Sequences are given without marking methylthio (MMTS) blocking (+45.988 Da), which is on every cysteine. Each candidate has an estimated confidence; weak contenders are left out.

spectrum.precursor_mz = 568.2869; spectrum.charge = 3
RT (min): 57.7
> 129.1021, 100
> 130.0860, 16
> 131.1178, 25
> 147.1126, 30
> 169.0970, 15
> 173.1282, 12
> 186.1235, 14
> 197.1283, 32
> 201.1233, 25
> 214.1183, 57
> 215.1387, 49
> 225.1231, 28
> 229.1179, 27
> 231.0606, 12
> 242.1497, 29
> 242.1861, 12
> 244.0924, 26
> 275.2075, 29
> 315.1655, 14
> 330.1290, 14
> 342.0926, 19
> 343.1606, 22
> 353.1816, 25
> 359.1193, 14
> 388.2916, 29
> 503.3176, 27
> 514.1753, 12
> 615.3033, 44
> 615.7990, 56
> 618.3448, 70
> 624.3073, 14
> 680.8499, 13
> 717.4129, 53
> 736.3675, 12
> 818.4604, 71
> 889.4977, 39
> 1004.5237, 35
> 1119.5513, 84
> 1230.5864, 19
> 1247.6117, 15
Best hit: GGVELQDDATVDDLKK
Posterior probability: 99%
Mods: none; Chemical formula: C71H119N19O29; Intensity explained: 83%; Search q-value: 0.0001; Precursor neutral mass: 1701.839 Da; Residues whose order the peaks leave open: G1-V3
Ion assignments: 129.1021 is y1-H2O, 130.0860 is y1-NH3, 147.1126 is y1, 173.1282 is internal TV-CO, 186.1235 is a3, 201.1233 is internal TV, 214.1183 is b3, 229.1179 is internal VE, 231.0606 is internal DD, 242.1497 is internal LQ, 242.1861 is internal LK, 244.0924 is internal QD, 275.2075 is y2, 315.1655 is a4, 330.1290 is internal VDD, 343.1606 is b4, 359.1193 is internal QDD, 388.2916 is y3, 503.3176 is y4, 615.3033 is y11-H2O++, 615.7990 is y11-NH3++, 618.3448 is y5, 624.3073 is y11++, 680.8499 is y12++, 717.4129 is y6, 736.3675 is y13-H2O++, 818.4604 is y7, 889.4977 is y8, 1004.5237 is y9, 1119.5513 is y10, 1230.5864 is y11-NH3, 1247.6117 is y11

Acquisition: The biological source of the sample is Marchantia polymorpha. Proteins were proteolysed with trypsin. The peptide ions were fragmented by HCD; the mass spectrometer was Orbitrap Exploris 480.